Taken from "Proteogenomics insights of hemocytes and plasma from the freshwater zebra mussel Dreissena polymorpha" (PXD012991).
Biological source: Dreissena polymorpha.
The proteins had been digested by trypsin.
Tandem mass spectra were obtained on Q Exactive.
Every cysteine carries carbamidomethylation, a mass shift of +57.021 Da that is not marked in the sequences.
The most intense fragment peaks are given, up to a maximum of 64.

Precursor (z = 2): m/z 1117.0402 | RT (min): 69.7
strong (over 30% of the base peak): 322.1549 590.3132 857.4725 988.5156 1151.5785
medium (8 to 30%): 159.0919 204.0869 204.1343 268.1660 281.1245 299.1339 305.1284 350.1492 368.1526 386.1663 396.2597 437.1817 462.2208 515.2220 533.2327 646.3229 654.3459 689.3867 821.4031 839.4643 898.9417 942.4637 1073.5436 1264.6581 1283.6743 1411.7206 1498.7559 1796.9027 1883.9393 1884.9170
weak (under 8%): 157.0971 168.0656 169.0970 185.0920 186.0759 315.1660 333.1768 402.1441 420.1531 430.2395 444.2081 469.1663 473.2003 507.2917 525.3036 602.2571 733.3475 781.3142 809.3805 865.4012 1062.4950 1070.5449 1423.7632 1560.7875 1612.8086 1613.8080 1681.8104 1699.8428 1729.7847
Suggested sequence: WYSPSNSFIYMPAVKEEGK
Match confidence: 99%
Modifications: none
Precursor mass error: +4.3 ppm
Matched intensity: 75%
Bonds covered: 15 of 18
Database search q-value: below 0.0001
Measured neutral mass: 2232.066 Da
Peaks accounted for: y_2 = 204.1343, y_3 = 333.1768, y_4 = 462.2208, y_5 = 590.3132, y_6 = 689.3867, y_8 = 857.4725, y_9 = 988.5156, y_10 = 1151.5785, y_11 = 1264.6581, y_12 = 1411.7206, y_13 = 1498.7559, y_14 = 1612.8086, y_15 = 1699.8428, y_16 = 1796.9027, y_16++ = 898.9417, y_17 = 1883.9393, y_17++ = 942.4637, b_2 = 350.1492, b_3 = 437.1817, y_3-H2O = 315.1660, y_4-H2O = 444.2081, y_8-H2O = 839.4643, y_15-H2O = 1681.8104, a_2 = 322.1549, internal SP-CO = 157.0971, internal PA = 169.0970, internal SP = 185.0920, internal PAV = 268.1660, internal PSN-H2O = 281.1245, internal PSN = 299.1339, internal SPSN = 386.1663, internal PAVK = 396.2597, internal PAVKE = 525.3036, internal PSNSF = 533.2327, internal PSNSFI = 646.3229, internal PAVKEE = 654.3459, W immonium = 159.0919, y_14 M+1 = 1613.8080